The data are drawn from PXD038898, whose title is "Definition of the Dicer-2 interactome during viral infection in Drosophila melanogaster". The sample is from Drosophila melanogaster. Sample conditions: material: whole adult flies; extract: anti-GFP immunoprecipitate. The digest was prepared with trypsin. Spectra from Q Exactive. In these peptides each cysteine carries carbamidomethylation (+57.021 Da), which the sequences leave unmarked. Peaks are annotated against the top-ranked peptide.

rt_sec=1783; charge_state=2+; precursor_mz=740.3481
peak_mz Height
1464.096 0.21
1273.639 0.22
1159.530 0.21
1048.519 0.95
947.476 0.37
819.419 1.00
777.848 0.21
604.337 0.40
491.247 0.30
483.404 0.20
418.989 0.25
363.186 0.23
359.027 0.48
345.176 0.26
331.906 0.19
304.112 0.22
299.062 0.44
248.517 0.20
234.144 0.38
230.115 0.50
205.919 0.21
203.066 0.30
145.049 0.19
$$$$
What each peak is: y2 at 234.144, y3 at 363.186, y4 at 491.247, y7 at 819.419, y8 at 947.476, y9 at 1048.519, b2 at 203.066, b3 at 304.112, y3-H2O at 345.176, internal-TQ at 230.115
Likeliest peptide: SDTQTQSQLQESK 0.99
Modifications: none
Mass error: -2.2 ppm
Share of listed intensity explained: 57%
Cleavages seen: 8 of 12
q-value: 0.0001
Protein: Accessory gland protein Acp36DE (Acp36DE, Q9V3R1)
Organism: Drosophila melanogaster
Measured neutral mass: 1478.682 Da
Order not shown by the fragments: S1-D2, S7-L9, S12-K13